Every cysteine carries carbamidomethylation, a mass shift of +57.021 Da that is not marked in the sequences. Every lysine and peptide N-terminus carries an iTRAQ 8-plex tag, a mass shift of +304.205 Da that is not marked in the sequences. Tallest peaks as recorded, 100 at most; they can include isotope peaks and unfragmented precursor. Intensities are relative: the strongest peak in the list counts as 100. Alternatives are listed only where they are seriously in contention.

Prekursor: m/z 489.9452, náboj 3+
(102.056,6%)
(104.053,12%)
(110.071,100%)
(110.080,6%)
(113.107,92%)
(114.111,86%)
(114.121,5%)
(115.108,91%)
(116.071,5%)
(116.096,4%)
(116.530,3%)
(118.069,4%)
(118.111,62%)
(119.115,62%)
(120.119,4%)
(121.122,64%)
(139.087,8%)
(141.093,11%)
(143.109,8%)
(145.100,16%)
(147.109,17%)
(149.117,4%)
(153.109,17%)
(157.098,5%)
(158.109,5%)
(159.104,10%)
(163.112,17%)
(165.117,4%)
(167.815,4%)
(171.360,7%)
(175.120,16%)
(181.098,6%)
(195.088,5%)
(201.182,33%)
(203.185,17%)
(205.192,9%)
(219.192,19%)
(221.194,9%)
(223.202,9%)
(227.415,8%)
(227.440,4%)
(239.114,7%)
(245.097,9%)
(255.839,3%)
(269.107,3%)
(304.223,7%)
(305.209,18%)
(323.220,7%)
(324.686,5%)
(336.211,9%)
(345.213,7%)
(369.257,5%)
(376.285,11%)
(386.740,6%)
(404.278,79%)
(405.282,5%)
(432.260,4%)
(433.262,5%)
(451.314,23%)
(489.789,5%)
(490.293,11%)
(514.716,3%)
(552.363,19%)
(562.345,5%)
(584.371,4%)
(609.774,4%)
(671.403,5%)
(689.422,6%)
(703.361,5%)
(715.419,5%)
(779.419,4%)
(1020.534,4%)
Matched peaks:
Imm-M: 104.053
Imm-H: 110.071
reporter: 113.107
reporter: 114.111
reporter: 114.121
reporter: 115.108
reporter: 118.111
reporter: 119.115
reporter: 120.119
reporter: 121.122
int. HT: 239.114
int. MH: 269.107
intact tag: 305.209
y3-H2O++: 336.211
y3++: 345.213
a1: 376.285
b1: 404.278
b1 isotope: 405.282
y1: 451.314
y2: 552.363
b3-CH4SO: 584.371
y3-H2O: 671.403
y3: 689.422
Match: VPM(ox)MHTK
Conf.: 75%
Next best: VPMM(ox)HTK - 15%
Positional isomers that this scan does not fully resolve.

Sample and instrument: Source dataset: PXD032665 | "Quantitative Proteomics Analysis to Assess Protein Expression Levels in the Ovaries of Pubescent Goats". The sample was sourced from Capra hircus. Recorded for this sample: strain: Anhui white goat; material: ovary; itraq mix: prepubertal and pubertal ovaries. The protease used was trypsin. Instrument: Q Exactive HF.